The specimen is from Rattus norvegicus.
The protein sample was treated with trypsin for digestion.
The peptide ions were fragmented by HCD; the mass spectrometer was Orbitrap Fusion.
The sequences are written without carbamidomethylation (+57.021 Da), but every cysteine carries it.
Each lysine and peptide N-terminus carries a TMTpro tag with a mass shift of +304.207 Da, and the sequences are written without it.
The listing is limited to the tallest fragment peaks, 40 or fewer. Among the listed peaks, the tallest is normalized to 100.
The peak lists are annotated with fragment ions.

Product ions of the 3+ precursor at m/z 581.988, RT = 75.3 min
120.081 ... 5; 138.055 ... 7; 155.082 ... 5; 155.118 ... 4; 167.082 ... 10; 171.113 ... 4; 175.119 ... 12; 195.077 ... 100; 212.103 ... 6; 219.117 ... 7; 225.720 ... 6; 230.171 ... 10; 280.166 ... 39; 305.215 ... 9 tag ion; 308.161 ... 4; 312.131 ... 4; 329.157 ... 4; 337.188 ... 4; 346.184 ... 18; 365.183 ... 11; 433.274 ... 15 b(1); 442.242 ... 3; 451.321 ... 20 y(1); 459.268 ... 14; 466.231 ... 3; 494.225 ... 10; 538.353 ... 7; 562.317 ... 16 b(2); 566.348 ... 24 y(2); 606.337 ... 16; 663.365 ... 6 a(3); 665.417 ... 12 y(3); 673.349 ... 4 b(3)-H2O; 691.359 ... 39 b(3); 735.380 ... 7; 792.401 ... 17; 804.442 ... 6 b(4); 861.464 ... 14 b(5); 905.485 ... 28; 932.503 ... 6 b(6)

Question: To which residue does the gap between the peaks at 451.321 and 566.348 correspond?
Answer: The interval measures 115.027 and matches aspartate (D), residue mass 115.027.

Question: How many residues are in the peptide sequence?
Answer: Residue count: 10.

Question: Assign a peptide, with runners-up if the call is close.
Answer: QEELGAM[Oxidation]VDK
Estimated confidence: 99%
Other possibilities: none found

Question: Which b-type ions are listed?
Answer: b1, b2, b3, b4, b5 and b6.

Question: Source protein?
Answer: Huntingtin-interacting protein 1-related protein (Hip1r, Q99PW9), residues 787 to 796 (other genes whose proteins hold it: 1).

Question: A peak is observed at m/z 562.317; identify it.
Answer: Peak m/z 562.317 -> b(2): the first 2 residues (QE), charge 1+.